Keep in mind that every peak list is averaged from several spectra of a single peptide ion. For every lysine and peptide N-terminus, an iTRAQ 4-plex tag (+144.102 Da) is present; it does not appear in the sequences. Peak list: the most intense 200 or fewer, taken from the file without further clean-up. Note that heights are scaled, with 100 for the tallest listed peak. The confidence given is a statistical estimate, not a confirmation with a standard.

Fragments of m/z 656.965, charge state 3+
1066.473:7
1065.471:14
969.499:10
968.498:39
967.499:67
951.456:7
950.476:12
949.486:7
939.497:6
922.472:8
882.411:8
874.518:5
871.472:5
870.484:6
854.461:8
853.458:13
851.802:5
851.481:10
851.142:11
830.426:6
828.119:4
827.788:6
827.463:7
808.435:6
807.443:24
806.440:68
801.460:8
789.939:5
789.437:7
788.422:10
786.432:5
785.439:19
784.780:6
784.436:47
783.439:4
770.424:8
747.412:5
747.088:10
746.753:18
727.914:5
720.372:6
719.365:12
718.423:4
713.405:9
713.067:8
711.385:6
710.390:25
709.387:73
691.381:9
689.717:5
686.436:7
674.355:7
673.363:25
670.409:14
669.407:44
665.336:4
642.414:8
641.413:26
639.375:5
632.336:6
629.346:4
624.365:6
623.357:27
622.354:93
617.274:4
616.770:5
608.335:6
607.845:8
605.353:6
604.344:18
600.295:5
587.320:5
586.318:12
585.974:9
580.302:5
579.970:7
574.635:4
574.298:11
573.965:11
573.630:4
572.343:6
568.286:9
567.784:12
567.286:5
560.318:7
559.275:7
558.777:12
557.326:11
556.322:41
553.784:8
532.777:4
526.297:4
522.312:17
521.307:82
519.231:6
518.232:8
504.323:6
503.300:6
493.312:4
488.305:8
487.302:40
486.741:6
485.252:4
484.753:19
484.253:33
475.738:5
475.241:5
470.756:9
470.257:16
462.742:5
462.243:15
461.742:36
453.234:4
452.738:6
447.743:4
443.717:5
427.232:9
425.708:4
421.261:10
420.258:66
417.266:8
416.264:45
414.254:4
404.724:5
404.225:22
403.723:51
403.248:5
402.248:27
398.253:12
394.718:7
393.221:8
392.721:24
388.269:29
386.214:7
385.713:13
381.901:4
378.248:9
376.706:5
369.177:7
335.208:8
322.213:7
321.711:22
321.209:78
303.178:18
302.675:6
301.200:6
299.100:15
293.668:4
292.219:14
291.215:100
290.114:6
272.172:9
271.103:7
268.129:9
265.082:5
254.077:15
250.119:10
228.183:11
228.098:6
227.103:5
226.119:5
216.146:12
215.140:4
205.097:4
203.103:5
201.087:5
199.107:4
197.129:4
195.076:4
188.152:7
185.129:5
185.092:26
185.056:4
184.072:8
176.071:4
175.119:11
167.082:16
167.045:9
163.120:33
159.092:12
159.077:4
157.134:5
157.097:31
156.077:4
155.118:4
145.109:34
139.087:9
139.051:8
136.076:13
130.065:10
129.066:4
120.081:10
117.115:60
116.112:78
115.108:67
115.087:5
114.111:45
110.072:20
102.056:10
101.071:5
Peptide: ASLAS(+79.97)LDS(+79.97)NPSTTEK (0.99)
Calculated mass: 1967.8734 Da
Share of listed intensity explained: 54%
Bonds covered: 11 of 14
Source protein: Dedicator of cytokinesis protein 10 (Dock10, Q8BZN6)
Protein's organism: Mus musculus
Order not fixed by the main ion series: S5-D7, S8-N9
Marked peaks: 102.06 immonium E, 114.11 reporter ion, 115.11 reporter ion, 116.11 reporter ion, 117.12 reporter ion, 145.11 tag ion, 157.10 int PS-CO, 157.13 int LA-CO, 167.08 int PS-H2O, 185.09 int PS, 185.13 int LA, 188.15 a1, 203.10 int TT, 216.15 b1, 291.22 y1, 292.22 y1 13C, 302.68 y4-H2O++, 303.18 b2, 388.27 a3, 394.72 y6-H2O++, 398.25 b3-H2O, 402.25 y2-H2O, 403.25 y2-H2O 13C, 403.72 y6++, 404.23 y6++ 13C, 404.72 y6++ 13C2, 416.26 b3, 417.27 b3 13C, 420.26 y2, 421.26 y2 13C, 487.30 b4, 488.31 b4 13C, 503.30 y3-H2O, 521.31 y3, 522.31 y3 13C, 556.32 b5-H3PO4, 557.33 b5-H3PO4 13C, 604.34 y4-H2O, 605.35 y4-H2O 13C, 622.35 y4, 623.36 y4 13C, 624.37 y4 13C2, 669.41 b6-H3PO4, 670.41 b6-H3PO4 13C, 691.38 y5-H2O, 709.39 y5, 710.39 y5 13C, 711.39 y5 13C2, 784.44 b7-H3PO4, 785.44 b7-H3PO4 13C, 786.43 b7-H3PO4 13C2, 788.42 y6-H2O, 789.44 y6-H2O 13C, 806.44 y6, 807.44 y6 13C, 808.44 y6 13C2, 882.41 b7, 1065.47 b9-H3PO4, 1066.47 b9-H3PO4 13C

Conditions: The biological source of the sample is Mus musculus. Which fragmentation method? HCD.